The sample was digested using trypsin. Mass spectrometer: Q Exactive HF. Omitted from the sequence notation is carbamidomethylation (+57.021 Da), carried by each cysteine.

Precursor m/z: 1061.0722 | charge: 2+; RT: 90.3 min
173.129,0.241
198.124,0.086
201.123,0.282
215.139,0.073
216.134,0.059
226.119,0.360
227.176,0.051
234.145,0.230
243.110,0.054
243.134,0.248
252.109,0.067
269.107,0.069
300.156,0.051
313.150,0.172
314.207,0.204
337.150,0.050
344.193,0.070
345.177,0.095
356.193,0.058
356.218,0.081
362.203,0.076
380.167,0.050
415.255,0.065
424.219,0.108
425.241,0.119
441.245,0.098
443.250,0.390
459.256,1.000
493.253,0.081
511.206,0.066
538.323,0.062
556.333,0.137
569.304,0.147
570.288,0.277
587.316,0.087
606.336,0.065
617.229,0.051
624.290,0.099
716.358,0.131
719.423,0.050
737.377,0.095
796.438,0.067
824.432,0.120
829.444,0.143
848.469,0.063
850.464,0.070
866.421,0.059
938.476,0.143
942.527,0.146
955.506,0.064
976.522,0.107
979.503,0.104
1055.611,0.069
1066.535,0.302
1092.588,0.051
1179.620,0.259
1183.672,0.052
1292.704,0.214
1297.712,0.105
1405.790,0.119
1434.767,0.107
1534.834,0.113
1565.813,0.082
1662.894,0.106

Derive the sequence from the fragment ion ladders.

For the precursor at m/z 1061.0722 in charge state 2+, the neutral mass is 2120.130 Da.

y-ion ladder, read starting at the C-terminus, from H2O plus a proton (19.018):
y2 234.145: +215.127 = possibly K + S (order not shown)
y3 362.203: +128.058 = Q
y4 459.256: +97.053 = P
y5 587.316: +128.060 = Q
y6 716.358: +129.042 = E
y7 829.444: +113.086 = L/I
y8 942.527: +113.083 = L/I
y9 1055.611: +113.084 = L/I
y10 1183.672: +128.061 = Q
y11 1297.712: +114.040 = N
y12 1434.767: +137.055 = H
y13 1565.813: +131.046 = M
From the final y ion to the whole peptide (MH+): 555.32 = residues left unassigned

From a start of one proton (1.007), the b ions read from the N-terminal end:
b2 201.123: +200.116 = possibly L/I + S, or T + V (order not shown)
b3 314.207: +113.084 = L/I
b4 443.250: +129.043 = E
b5 556.333: +113.083 = L/I
b7 824.432: +268.099 = possibly H + M (order not shown)
b8 938.476: +114.044 = N
b9 1066.535: +128.059 = Q
b10 1179.620: +113.085 = L/I
b11 1292.704: +113.084 = L/I
b12 1405.790: +113.086 = L/I
b13 1534.834: +129.044 = E
b14 1662.894: +128.060 = Q

Result: {200.116}LELMHNQLLLEQPQ{215.127}, incomplete where a mass is shown. L is written for L/I.

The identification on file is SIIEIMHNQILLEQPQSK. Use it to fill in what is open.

200.116: SI, 200.116 by calculation
215.127: SK, 215.127 by calculation
Calculated mass 2120.130 Da; observed 2120.130 Da.

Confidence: near certain
Identified fragments: y2 (234.145), y3 (362.203), y4 (459.256), y5 (587.316), y6 (716.358), y7 (829.444), y8 (942.527), y9 (1055.611), y10 (1183.672), y11 (1297.712), y12 (1434.767), y13 (1565.813), b2 (201.123), b3 (314.207), b4 (443.250), b5 (556.333), b7 (824.432), b8 (938.476), b9 (1066.535), b10 (1179.620), b11 (1292.704), b12 (1405.790), b13 (1534.834), b14 (1662.894), y2-H2O (216.134), y3-H2O (344.193), y3-NH3 (345.177), y4-H2O (441.245), y5-H2O (569.304), y5-NH3 (570.288), b4-H2O (425.241), b5-H2O (538.323), b17-NH3++ (979.503), a2 (173.129), a4 (415.255), a7 (796.438), int QP-CO (198.124), int IE-CO (215.139), int QP (226.119), int II (227.176), int NQ (243.110), int IE (243.134), int HN (252.109), int MH (269.107), int PQS (313.150), int NQI (356.193), int IIE (356.218), int HNQ (380.167), int HNQI (493.253), int MHNQ (511.206)